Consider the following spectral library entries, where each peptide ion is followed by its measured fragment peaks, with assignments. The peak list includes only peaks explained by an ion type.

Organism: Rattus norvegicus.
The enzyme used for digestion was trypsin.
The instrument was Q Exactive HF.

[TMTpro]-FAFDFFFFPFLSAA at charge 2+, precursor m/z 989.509
120.081		1.000 <immonium F>
159.076		0.034 <internal SA>
161.092		0.022 <y2>
173.128		0.011 <internal LS-CO>
183.113		0.016 <internal LS-H2O>
201.123		0.022 <internal LS>
217.133		0.287 <internal FP-CO>
245.128		0.363 <internal FP>
248.124		0.015 <y3>
263.103		0.013 <internal FD>
267.149		0.043 <internal FF-CO>
295.144		0.017 <internal FF>
305.214		0.014 <whole tag>
330.182		0.021 <internal FLS-H2O>
343.198		0.012 <y4-H2O>
348.192		0.016 <internal FLS>
358.213		0.100 <internal PFL>
361.207		0.015 <y4>
392.197		0.038 <internal FFP>
424.288		0.026 <a1>
445.245		0.044 <internal PFLS>
452.283		0.110 <b1>
516.282		0.012 <internal PFLSA>
523.320		0.124 <b2>
587.318		0.012 <y6-H2O>
605.329		0.061 <y6>
642.393		0.023 <a3>
670.388		0.085 <b3>
752.397		0.016 <y7>
785.415		0.691 <b4>
904.488		0.067 <a5>
932.483		0.875 <b5>
1051.557		0.156 <a6>
1061.542		0.019 <b6-H2O>
1079.552		0.784 <b6>
1198.625		0.124 <a7>
1226.621		0.441 <b7>
1345.695		0.077 <a8>
1373.690		0.163 <b8>
Estimated probability: 99%

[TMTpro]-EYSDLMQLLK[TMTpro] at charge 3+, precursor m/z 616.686
136.076		0.056 <immonium Y>
305.214		0.072 <whole tag>
406.262		0.148 <a1>
434.257		0.099 <b1>
451.320		0.466 <y1>
525.335		0.048 <y6 2+>
564.404		0.445 <y2>
597.320		0.062 <b2>
666.342		0.034 <b3-H2O>
677.488		0.170 <y3>
684.352		0.047 <b3>
781.369		0.041 <b4-H2O>
787.536		0.039 <y4-H2O>
788.521		0.061 <y4-NH3>
799.379		1.000 <b4>
805.547		0.049 <y4>
884.469		0.055 <a5>
912.463		0.682 <b5>
1015.508		0.025 <a6>
1043.504		0.214 <b6>
1171.562		0.072 <b7>
Estimated probability: 99%

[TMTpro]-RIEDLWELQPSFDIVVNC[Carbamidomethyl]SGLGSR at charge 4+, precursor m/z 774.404
120.081		0.146 <immonium F>
159.092		0.033 <immonium W>
175.119		0.035 <y1>
185.092		0.047 <internal PS>
226.119		0.035 <internal QP>
305.215		0.037 <whole tag>
319.173		0.039 <y3>
447.188		0.261 <internal PSFD>
489.278		0.045 <y5>
576.311		0.086 <y6>
736.341		0.121 <y7>
818.471		0.087 <b4>
833.358		0.035 <y8-NH3>
850.384		0.323 <y8>
931.556		0.034 <b5>
949.453		0.362 <y9>
1048.521		0.097 <y10>
1117.634		0.090 <b6>
1161.610		0.037 <y11>
1218.685		0.068 <a7>
1246.677		0.503 <b7>
1276.632		0.042 <y12>
1331.764		0.038 <a8>
1359.762		0.402 <b8>
1459.826		0.179 <a9>
1487.819		1.000 <b9>
1653.889		0.065 <b11-H2O>
1671.905		0.066 <b11>
1916.979		0.056 <b13-NH3>
1934.000		0.579 <b13>
2047.085		0.062 <b14>
Estimated probability: 99%

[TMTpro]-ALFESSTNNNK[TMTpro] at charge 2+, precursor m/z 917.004
305.215		0.129 <whole tag>
348.257		0.069 <a1>
376.252		0.293 <b1>
451.320		0.135 <y1>
461.341		0.031 <a2>
489.336		0.206 <b2>
565.363		0.092 <y2>
608.409		0.039 <a3>
636.404		0.139 <b3>
679.406		0.098 <y3>
737.452		0.034 <a4>
765.447		0.214 <b4>
776.423		0.023 <y4-NH3>
793.449		0.106 <y4>
852.479		0.101 <b5>
894.496		0.103 <y5>
911.516		0.019 <a6>
921.500		0.036 <b6-H2O>
939.511		0.068 <b6>
964.504		0.019 <y6-NH3>
981.529		0.099 <y6>
1022.548		0.042 <b7-H2O>
1040.559		0.045 <b7>
1051.536		0.033 <y7-NH3>
1068.561		0.156 <y7>
1154.604		0.079 <b8>
1180.583		0.037 <y8-NH3>
1197.604		0.095 <y8>
1268.645		0.078 <b9>
1327.649		0.035 <y9-NH3>
1344.673		0.096 <y9>
1365.672		0.021 <b10-NH3>
1382.687		0.062 <b10>
1440.726		0.033 <y10-NH3>
1457.757		0.079 <y10>
1833.000		1.000 <p>
Estimated probability: 99%